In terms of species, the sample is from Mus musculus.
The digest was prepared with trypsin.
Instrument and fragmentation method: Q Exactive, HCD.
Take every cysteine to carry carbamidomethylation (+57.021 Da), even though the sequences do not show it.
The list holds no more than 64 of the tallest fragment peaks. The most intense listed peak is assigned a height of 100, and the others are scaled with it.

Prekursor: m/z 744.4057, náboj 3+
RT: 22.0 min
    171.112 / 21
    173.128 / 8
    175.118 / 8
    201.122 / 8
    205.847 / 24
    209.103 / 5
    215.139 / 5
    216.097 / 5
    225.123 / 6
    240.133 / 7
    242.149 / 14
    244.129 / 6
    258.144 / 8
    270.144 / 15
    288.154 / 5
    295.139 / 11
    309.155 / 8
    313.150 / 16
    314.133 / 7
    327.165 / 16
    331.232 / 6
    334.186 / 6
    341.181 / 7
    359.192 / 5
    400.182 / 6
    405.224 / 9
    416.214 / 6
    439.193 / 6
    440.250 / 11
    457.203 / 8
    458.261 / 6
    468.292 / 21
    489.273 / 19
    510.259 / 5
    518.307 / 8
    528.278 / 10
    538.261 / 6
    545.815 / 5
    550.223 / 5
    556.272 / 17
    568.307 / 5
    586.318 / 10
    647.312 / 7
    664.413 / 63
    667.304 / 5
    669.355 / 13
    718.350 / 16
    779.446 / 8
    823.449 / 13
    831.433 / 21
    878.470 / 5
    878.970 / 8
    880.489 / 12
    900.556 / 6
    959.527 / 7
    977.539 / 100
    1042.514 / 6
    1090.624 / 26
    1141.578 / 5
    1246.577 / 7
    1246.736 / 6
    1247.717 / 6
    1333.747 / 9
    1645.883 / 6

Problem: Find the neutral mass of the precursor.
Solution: The value is 2230.195 Da, the product of (m/z − 1.00728) and 3.

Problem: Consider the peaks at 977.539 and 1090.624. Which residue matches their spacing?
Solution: Gap of 113.085 observed, consistent with residue mass 113.084 for leucine or isoleucine (L/I).

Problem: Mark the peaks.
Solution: 331.232: y3+ +AIK, 468.292: y4+ +H, 664.413: y6+ +PV, 779.446: y7+ +D, 880.489: y8+ +T, 977.539: y9+ +P, 489.273: y9++, 1090.624: y10+ +L, 545.815: y10++, 1333.747: y13+ +SGV, 1645.883: y16+ +PSQ, 823.449: y16++, 171.112: b2+ +AV, 258.144: b3+ +S, 458.261: b5+ +SL, 586.318: b6+ +Q, 1042.514: b11+, 1141.578: b12+ +V, 959.527: y9-H2O+, 878.470: y17-H2O++, 878.970: y17-NH3++, 240.133: b3-H2O+, 327.165: b4-H2O+, 440.250: b5-H2O+, 568.307: b6-H2O+, 173.128: internal-SL-CO, 201.122: internal-SL, 209.103: internal-HA, 216.097: internal-SQ, 242.149: internal-LQ, 244.129: internal-SGV, 270.144: internal-SSL-H2O, 288.154: internal-SSL, 295.139: internal-QPS-H2O, 313.150: internal-QPS, 314.133: internal-PTD, 334.186: internal-PVH, 400.182: internal-PSQS, 405.224: internal-PVHA, 416.214: internal-SSLQ, 457.203: internal-PSQSG, 518.307: internal-PVHAI, 556.272: internal-PSQSGV, 647.312: internal-PTDPVH

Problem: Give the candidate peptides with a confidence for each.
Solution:
1. AVSSLQPSQSGVLPTDPVHAIK	99%